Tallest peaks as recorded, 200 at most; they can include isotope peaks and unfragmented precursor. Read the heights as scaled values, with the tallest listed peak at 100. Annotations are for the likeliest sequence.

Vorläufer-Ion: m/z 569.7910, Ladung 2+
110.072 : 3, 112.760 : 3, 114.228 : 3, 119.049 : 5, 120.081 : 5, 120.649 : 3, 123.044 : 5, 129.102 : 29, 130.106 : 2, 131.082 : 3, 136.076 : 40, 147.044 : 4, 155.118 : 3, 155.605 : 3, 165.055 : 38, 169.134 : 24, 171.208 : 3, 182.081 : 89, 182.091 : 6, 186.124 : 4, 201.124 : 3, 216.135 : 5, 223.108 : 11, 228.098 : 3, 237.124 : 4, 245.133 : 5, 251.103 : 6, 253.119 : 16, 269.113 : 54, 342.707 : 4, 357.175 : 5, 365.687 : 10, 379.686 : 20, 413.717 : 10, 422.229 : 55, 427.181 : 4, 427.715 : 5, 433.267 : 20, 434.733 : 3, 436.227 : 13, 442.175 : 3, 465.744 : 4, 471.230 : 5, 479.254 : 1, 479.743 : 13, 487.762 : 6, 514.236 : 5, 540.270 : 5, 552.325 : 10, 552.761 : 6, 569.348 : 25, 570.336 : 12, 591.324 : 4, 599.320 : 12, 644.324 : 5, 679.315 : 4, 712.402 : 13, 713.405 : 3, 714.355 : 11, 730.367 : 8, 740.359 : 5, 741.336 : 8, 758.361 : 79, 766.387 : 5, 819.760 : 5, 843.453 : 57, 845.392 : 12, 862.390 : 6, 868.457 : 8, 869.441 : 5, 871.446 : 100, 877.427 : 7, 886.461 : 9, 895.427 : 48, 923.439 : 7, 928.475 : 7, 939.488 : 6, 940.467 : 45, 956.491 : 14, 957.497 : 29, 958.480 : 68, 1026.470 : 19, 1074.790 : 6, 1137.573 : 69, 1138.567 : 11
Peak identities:
- 136.08: immonium Y
- 182.08: y1
- 186.12: b2
- 253.12: y2
- 427.18: y4
- 434.73: b9-H2O++
- 479.25: b10++
- 540.27: y5
- 599.32: b6
- 712.40: b7
- 713.41: b7 isotope
- 868.46: b9-H2O
- 869.44: b9-NH3
- 886.46: b9
- 939.49: b10-H2O
- 940.47: b10-NH3
- 957.50: b10
- 1138.57: prec
Leading candidate: GKLDGQISSAY
Conf.: near certain
Other contenders: -
PTMs: none
Molecular formula: C49H79N13O18
Precursor error: +0.7 ppm
Cleavages seen: 5 of 10
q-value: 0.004
Taxon: Homo sapiens
Order not fixed by the main ion series: G1-K2, L3-Q6
Probably co-isolated: LMERNNLSY [z=2] - b2 245.13, y2 269.11, b5 644.32, b6 758.36, y6 766.39, b7 871.45, y7 895.43, b8 958.48, y8 1026.47

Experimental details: The sample was taken from Homo sapiens. Sample conditions: material: primary tumor tissue (colon); clinical group: colorectal adenocarcinoma; extract: HLA class I peptides (W6/32 immunoprecipitation). Prep note: protease digestion skipped. The instrument in this experiment was Orbitrap Ascend.